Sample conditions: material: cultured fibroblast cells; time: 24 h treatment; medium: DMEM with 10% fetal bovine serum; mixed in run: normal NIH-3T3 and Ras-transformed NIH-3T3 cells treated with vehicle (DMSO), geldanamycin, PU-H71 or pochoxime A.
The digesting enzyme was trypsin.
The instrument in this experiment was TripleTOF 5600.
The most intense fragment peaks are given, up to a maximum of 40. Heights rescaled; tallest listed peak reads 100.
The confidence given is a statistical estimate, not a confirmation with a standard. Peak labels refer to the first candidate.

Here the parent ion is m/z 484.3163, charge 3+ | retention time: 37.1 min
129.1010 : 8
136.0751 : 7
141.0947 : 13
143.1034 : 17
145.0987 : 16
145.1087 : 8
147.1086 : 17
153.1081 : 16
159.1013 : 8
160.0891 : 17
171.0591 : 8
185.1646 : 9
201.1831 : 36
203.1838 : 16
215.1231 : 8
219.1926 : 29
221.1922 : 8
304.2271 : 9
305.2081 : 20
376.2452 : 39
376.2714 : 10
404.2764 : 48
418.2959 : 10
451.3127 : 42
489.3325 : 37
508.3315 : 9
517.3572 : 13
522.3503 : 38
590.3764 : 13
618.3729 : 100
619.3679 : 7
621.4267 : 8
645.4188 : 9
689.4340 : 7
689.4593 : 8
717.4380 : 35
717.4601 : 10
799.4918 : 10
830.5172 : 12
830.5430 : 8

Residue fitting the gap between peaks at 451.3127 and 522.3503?
The two peaks differ by 71.0376; this matches alanine (A), residue mass 71.0371.

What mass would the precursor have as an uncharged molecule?
1449.927 Da, where the mass equals 3 times (m/z − 1.00728).

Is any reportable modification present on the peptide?
Modified: yes (an iTRAQ 8-plex tag on the N-terminus and an iTRAQ 8-plex tag on K8).

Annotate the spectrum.
451.3127: y_1 +K(itraq8), 522.3503: y_2 +A, 621.4267: y_3 +V, 376.2452: b_1 +(itraq8)-A, 489.3325: b_2 +L, 618.3729: b_3 +E, 717.4380: b_4 +V, 830.5172: b_5 +L, 717.4601: y_4-NH3, 590.3764: a_3, 305.2081: whole tag

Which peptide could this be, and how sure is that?
(itraq8)-ALEVLVAK(itraq8) 0.99

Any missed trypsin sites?
No missed sites.

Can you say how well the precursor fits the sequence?
The m/z calculates to 484.3200, so the error is -7.5 ppm.